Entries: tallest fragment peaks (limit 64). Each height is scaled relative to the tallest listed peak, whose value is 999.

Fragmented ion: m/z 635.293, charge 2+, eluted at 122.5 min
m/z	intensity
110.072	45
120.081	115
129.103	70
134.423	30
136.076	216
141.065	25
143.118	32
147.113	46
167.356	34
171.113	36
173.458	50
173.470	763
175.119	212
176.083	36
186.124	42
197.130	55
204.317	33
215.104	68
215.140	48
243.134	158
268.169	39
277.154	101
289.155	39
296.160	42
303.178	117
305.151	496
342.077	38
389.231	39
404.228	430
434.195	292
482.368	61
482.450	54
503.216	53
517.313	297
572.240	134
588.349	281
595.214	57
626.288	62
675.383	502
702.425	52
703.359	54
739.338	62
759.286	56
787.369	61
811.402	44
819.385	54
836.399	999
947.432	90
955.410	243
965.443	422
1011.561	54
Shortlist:
1. [Formyl]-YLEC[Carboxymethyl]SALTQR (confidence 0.85)
Modifications: formylation on the N-terminus and carboxymethylation on C4
Elemental formula: C53H84N14O20S
Calculated mass: 1268.5707 Da
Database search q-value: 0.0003
Residues whose order the peaks leave open: Y1-L2
Assignments: 136.076 is Imm-Y, 175.119 is y1, 197.130 is int(LT-H2O), 215.140 is int(LT), 243.134 is int(LE), 277.154 is a2, 303.178 is y2, 305.151 is b2, 404.228 is y3, 434.195 is b3, 517.313 is y4, 588.349 is y5, 595.214 is b4, 626.288 is precursor-H2O++, 675.383 is y6, 836.399 is y7, 947.432 is y8-H2O, 965.443 is y8

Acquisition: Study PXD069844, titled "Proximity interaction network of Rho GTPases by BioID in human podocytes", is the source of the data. Sample: Homo sapiens. The sample: material: immortalized podocytes, streptavidin pulldown; treatment: BioID bait Rac1; genotype: wild type. Digested with trypsin. For these measurements the instrument was Orbitrap Fusion.